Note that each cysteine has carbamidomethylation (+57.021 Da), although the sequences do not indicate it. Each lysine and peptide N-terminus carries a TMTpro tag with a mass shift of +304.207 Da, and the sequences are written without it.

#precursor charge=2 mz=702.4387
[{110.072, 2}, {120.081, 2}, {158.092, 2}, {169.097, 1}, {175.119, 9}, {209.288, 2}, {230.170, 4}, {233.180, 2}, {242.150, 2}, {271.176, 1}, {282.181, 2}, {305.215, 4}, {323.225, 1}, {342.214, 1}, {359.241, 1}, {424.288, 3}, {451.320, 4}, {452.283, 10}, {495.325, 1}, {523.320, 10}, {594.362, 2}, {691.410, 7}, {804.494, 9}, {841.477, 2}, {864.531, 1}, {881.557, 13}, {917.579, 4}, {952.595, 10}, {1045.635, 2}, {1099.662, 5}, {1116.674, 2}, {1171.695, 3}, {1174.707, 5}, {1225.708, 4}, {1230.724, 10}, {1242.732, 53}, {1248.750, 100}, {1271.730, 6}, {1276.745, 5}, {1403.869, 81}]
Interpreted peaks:
m/z 120.081: imm. F
m/z 158.092: y1-NH3
m/z 175.119: y1
m/z 271.176: y2-NH3
m/z 282.181: internal PAI
m/z 305.215: cleaved tag
m/z 342.214: y3-NH3
m/z 359.241: y3
m/z 424.288: a1
m/z 452.283: b1
m/z 495.325: a2
m/z 523.320: b2
m/z 594.362: internal PAILQA
m/z 691.410: b4
m/z 804.494: b5
m/z 864.531: y8-NH3
m/z 881.557: y8
m/z 917.579: b6
m/z 952.595: y9
m/z 1045.635: b7
m/z 1116.674: b8
m/z 1403.869: parent
Top candidate: FAPAILQALR (prob. 99%)
Formula: C60[13C]7H111N15[15N]2O15
Precursor error: +0.5 ppm
Intensity explained: 46%
Bond coverage: 8 of 9
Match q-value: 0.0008
Protein match: Threonine synthase-like 1 (THNSL1, A0A9F2QYG4)
Residues: 661-670
Stretches of unproven order: P3-A4

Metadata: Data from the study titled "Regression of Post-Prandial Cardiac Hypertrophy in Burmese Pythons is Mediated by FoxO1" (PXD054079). Taxonomy: Python bivittatus. Recorded for this sample: material: heart ventricle tissue; mixed: pooled feeding timepoints (TMT multiplex). The peptides come from proteins digested with trypsin. Instrument of acquisition: Q Exactive HF-X. Multiply charged fragments may be listed at their singly charged m/z, since the data were charge-deconvoluted.